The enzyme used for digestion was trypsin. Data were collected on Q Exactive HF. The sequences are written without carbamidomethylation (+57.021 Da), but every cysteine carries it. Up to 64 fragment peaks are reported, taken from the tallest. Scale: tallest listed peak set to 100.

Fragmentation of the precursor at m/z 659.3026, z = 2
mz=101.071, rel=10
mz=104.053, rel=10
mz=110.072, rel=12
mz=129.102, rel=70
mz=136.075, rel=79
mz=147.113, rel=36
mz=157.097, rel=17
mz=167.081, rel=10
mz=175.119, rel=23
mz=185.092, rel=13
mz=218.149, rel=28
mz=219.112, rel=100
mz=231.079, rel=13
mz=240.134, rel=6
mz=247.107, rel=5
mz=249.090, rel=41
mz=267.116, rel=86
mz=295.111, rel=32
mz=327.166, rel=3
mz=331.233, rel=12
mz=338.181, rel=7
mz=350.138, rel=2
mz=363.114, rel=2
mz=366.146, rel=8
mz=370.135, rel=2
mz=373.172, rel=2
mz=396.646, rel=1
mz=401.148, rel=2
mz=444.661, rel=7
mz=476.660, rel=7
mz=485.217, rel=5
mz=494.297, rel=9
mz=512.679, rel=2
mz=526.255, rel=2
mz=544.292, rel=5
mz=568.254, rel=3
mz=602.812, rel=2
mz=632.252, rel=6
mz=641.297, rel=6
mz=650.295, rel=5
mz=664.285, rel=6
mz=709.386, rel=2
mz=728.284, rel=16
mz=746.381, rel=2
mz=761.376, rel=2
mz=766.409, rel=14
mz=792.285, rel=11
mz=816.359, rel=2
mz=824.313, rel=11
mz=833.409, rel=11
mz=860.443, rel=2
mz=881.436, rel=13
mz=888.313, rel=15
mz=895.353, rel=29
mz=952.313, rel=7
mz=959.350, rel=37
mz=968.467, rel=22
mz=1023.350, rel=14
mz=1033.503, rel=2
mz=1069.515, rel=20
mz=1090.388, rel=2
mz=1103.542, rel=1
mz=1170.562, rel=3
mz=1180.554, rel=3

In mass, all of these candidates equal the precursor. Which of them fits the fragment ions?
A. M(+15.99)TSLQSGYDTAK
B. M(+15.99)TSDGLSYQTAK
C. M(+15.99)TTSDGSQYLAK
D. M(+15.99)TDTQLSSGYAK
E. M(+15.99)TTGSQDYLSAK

C, which is M(+15.99)TTSDGSQYLAK. Matched b and y ions stand at 6 for A, 5 for B, 13 for C, 5 for D and 7 for E.

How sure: almost certain, 99%
Matched peaks:
  101.071 Imm-Q
  104.053 Imm-M
  129.102 y1-H2O
  136.075 Imm-Y
  147.113 y1
  185.092 b2-CH4SO
  218.149 y2
  231.079 b2-H2O
  249.090 b2
  331.233 y3
  350.138 b3
  373.172 b4-CH4SO
  494.297 y4
  526.255 y10-H2O 2+
  632.252 b7-CH4SO
  650.295 p-H2O 2+
  709.386 y6
  766.409 y7
  824.313 b8
  881.436 y8
  968.467 y9
  1069.515 y10
  1170.562 y11